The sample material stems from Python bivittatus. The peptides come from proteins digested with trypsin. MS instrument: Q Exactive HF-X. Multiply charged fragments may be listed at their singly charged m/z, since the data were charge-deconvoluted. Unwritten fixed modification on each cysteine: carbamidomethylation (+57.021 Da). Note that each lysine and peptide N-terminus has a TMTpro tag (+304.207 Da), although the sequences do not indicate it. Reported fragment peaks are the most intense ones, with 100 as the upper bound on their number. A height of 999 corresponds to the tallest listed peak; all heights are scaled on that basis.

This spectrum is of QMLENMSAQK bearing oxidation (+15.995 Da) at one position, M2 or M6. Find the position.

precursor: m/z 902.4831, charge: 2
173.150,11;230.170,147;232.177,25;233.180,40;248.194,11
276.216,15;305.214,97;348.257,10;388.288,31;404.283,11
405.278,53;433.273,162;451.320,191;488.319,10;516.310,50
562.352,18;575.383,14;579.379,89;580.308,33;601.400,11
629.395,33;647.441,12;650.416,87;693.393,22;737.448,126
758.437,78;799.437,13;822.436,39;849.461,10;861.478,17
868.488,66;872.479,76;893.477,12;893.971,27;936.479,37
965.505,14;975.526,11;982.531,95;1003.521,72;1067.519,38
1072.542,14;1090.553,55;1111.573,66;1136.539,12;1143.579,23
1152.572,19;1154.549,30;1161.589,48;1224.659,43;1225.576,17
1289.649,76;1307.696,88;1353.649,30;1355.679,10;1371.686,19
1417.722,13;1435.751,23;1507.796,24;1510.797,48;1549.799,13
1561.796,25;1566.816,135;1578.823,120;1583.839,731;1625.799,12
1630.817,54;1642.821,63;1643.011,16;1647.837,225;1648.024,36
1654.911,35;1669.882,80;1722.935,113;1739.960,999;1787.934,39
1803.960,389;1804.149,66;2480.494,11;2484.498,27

The modification must be on M2, not on M6, to fit y5+ at 868.488, y6+ at 982.531 and y7+ at 1111.573. The site turns out to be M2: QM[+15.9949]LENMSAQK.

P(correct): 99%
Matched peaks: 1803.960 p+, 451.320 y1+, 433.273 b1+, 737.448 y4+, 305.214 cleaved tag, 982.531 y6+, 579.379 y2+, 1307.696 y9-CH4SO+, 650.416 y3+, 758.437 b4-CH4SO+, 1289.649 b9-CH4SO+, 872.479 b5-CH4SO+, 1003.521 b6-CH4SO+, 1111.573 y7+, 868.488 y5+, 1090.553 b7-CH4SO+, 405.278 a1+, 516.310 b2-CH4SO+, 1161.589 b8-CH4SO+, 1224.659 y8+, 822.436 b4+, 1067.519 b6+, 936.479 b5+, 580.308 b2+, 629.395 b3-CH4SO+, 1154.549 b7+, 1353.649 b9+, 893.971 p-NH3++, 693.393 b3+, 1371.686 y9+, 562.352 y2-NH3+, 965.505 y6-NH3+, 1136.539 b7-H2O+, 893.477 p-H2O++